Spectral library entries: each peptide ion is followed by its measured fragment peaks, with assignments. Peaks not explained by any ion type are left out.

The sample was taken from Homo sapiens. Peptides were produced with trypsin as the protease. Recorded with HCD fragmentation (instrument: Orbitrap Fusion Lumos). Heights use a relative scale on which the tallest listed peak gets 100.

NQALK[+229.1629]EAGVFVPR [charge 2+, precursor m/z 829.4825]
120.080 13 immonium F
158.092 10 y1-NH3
175.118 34 y1
226.081 32 b2-NH3
230.170 80 tag ion
243.108 79 b2
255.144 84 y2-NH3
272.171 91 y2
297.120 16 b3-NH3
314.146 50 b3
371.242 19 y3
518.309 23 y4
521.301 11 b8++
600.387 12 internal LK[+229.1629]E
616.372 22 y9++
671.431 22 internal ALK[+229.1629]E
672.914 51 y10++
674.401 30 y6
708.432 57 y11++
745.433 91 y7
756.487 16 a5
772.461 34 y12++
784.486 42 b5
820.479 41 prec-H2O++
820.970 100 prec-NH3++
874.474 45 y8
913.523 40 b6
984.562 24 b7
1041.590 31 b8
1112.664 26 a9
1140.659 34 b9
1231.735 52 y9
1259.727 15 a10
1287.730 46 b10
1344.812 29 y10
1358.796 15 a11
1386.781 35 b11
1415.859 47 y11
Probability correct: 99%

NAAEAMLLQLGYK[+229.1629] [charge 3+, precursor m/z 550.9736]
136.076 28 immonium Y
158.092 10 a2
186.088 7 b2
230.170 61 tag ion
257.124 4 b3
272.127 7 internal AAE
376.277 100 y1
457.206 9 b5
539.339 24 y2
571.219 5 b6-NH3
578.350 5 y3-H2O
588.245 11 b6
596.361 69 y3
684.305 7 b7-NH3
701.330 7 b7
709.445 28 y4
820.476 8 y5-NH3
837.499 7 y5
Probability correct: 99%

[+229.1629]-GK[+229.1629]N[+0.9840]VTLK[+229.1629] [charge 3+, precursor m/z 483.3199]
230.170 33 tag ion
376.277 17 y1
380.243 100 b3++
429.780 4 b4++
480.303 2 b5++
489.362 5 y2
590.411 7 y3
689.478 47 y4
759.479 3 b3
Probability correct: 90%

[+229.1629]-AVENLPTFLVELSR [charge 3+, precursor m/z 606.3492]
120.081 31 immonium F
175.119 8 y1
230.170 100 tag ion
301.208 5 b1
375.235 5 y3
400.276 10 b2
504.276 14 y4
529.321 20 b3
603.346 26 y5
615.368 9 a4
643.360 82 b4
716.430 19 y6
728.449 11 a5
756.442 34 b5
863.497 21 y7
936.532 7 b7-H2O
964.540 16 y8
1043.585 11 y9-H2O
1061.595 32 y9
Probability correct: 99%

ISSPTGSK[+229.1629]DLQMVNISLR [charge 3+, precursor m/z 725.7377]
158.092 8 y1-NH3
173.128 18 a2
175.118 39 y1
183.112 20 b2-H2O
201.123 15 b2
214.118 47 internal VN
230.170 56 tag ion
270.145 15 b3-H2O
288.202 9 y2
327.203 22 internal VNI
408.226 19 y7-NH3++
488.320 9 y4
528.801 9 y9-NH3++
585.334 10 y5-NH3
602.362 44 y5
617.348 17 internal GSK[+229.1629]D
630.024 14 y15+++
701.430 45 y6
773.451 16 y11++
815.444 16 y7-NH3
816.965 25 y12++
832.471 71 y7
845.480 67 y13++
886.995 8 y14-H2O++
896.003 70 y14++
943.510 14 y8-NH3
944.528 100 y15++
960.528 64 y8
979.538 9 y16-NH3++
988.043 38 y16++
1022.555 13 y17-H2O++
1031.558 75 y17++
1073.612 45 y9
1188.644 21 y10
Probability correct: 99%